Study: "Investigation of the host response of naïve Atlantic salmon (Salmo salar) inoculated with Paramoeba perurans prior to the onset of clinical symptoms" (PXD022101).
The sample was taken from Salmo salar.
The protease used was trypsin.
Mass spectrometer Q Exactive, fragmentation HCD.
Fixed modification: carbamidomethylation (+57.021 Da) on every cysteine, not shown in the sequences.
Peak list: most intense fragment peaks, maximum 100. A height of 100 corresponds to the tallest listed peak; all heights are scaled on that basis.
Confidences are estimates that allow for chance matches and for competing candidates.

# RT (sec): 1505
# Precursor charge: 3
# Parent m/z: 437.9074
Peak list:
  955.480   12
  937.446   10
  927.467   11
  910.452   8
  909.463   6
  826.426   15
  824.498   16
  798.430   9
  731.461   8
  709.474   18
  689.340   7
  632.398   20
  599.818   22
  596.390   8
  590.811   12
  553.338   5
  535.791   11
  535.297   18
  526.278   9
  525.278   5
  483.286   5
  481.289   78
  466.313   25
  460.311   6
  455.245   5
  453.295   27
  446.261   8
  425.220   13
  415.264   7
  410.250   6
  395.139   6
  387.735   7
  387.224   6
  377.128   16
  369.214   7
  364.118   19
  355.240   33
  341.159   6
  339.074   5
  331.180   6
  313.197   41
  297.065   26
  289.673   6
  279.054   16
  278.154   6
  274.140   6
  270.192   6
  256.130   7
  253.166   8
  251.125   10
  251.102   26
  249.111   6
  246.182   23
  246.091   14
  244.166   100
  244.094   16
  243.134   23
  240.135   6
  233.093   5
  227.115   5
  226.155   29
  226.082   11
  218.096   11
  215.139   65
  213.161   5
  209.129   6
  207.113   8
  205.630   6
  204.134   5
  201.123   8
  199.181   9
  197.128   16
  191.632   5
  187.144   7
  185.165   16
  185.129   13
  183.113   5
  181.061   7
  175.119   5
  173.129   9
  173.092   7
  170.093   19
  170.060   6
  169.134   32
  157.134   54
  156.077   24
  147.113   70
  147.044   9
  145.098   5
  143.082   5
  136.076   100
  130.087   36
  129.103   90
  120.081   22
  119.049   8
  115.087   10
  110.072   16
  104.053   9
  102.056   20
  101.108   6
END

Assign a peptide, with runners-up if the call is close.
1. IENMDLRPVPK	0.99

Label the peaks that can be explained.
244.17	y2
129.10	y1-18
147.11	y1
215.14	a2
130.09	y1-17
355.24	y6^2+
226.16	y2-18
466.31	internal LRPV
243.13	b2
599.82	y10^2+
102.06	imm(E)
535.30	y9^2+
709.47	y6
824.50	y7
590.81	y10-18^2+
104.05	imm(M)
596.39	y5
101.11	imm(K)

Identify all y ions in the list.
y1, y2, y5, y6, y7, y9 and y10.

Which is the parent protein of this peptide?
Macrophage-capping protein (LOC106568976, A0A1S3LWQ4), residues 21 to 31.

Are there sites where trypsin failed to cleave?
There are none.

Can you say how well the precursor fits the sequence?
-1.0 ppm, based on a calculated m/z of 437.9078.